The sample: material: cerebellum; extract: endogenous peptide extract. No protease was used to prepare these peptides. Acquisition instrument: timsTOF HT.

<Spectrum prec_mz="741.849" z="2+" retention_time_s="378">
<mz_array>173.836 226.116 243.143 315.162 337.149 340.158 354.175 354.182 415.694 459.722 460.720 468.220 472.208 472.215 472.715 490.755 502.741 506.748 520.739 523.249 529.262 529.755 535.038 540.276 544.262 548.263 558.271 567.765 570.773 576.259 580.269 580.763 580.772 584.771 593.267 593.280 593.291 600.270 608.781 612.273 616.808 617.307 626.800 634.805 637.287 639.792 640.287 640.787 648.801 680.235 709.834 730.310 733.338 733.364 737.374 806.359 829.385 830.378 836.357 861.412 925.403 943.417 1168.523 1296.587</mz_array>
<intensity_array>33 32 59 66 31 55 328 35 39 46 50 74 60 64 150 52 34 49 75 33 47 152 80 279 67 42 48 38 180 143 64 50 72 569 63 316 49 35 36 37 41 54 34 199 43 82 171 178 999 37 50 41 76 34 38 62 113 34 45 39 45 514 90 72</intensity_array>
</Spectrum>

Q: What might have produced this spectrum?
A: HPPHM[Oxidation]NVNPQQPA
Match confidence: secure
Other candidates: n/a

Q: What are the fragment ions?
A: 315.162: y3, 340.158: int(NPQ), 354.175: int(PQQ), 468.220: int(NPQQ), 472.215: b8²⁺, 520.739: b9²⁺, 523.249: y5-NH3, 540.276: y5, 567.765: y10-NH3²⁺, 576.259: y10²⁺, 584.771: b10²⁺, 637.287: y6-NH3, 639.792: b11-H2O²⁺, 640.287: b11-NH3²⁺, 640.787: b11-NH3²⁺ iso1, 648.801: b11²⁺, 730.310: b6, 733.338: p-NH3²⁺, 829.385: b7, 925.403: b8-H2O, 943.417: b8, 1168.523: b10, 1296.587: b11

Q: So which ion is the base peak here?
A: Ion: b11²⁺. m/z: 648.801. Corresponds to the first 11 residues (HPPHMNVNPQQ), charge 2+.